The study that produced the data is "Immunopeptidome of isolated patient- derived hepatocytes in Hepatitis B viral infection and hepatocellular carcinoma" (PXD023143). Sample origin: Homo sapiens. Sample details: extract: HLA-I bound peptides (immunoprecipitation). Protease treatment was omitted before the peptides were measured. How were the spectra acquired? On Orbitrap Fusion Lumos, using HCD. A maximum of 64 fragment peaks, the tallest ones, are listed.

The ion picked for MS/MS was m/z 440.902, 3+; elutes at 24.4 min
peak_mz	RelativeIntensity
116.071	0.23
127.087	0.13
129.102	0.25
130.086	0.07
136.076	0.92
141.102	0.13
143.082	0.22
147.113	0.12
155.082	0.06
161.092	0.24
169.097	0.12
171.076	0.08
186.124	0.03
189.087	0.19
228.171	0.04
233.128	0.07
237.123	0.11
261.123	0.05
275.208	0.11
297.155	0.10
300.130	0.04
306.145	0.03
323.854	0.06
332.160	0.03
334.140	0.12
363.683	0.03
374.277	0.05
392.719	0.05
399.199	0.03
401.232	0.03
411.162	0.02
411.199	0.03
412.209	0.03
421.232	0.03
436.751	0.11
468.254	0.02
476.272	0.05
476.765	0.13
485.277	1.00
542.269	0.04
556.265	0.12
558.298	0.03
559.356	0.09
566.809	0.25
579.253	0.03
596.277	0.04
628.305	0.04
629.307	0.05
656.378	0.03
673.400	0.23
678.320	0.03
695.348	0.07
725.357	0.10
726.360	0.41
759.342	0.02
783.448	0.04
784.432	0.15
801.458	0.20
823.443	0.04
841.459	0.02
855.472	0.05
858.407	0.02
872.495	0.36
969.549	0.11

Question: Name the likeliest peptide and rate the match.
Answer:
  STYPAQNGQVKK [0.99]

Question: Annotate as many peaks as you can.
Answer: 129.102 y1-H2O; 130.086 y1-NH3; 136.076 imm. Y; 141.102 internal-PA-CO; 147.113 y1; 161.092 a2; 169.097 internal-PA; 171.076 b2-H2O; 189.087 b2; 228.171 internal-VK; 233.128 internal-YP-CO; 261.123 internal-YP; 275.208 y2; 297.155 internal-PAQ; 300.130 internal-QNG; 323.854 y9+++; 332.160 internal-YPA; 334.140 b3-H2O; 374.277 y3; 392.719 y7-NH3++; 399.199 internal-NGQV; 401.232 y7++; 411.199 internal-PAQN; 436.751 y8++; 476.765 y9-NH3++; 485.277 y9++; 558.298 y10-NH3++; 559.356 y5; 566.809 y10++; 596.277 internal-PAQNGQ; 656.378 y6-NH3; 673.400 y6; 784.432 y7-NH3; 801.458 y7; 855.472 y8-NH3; 872.495 y8; 969.549 y9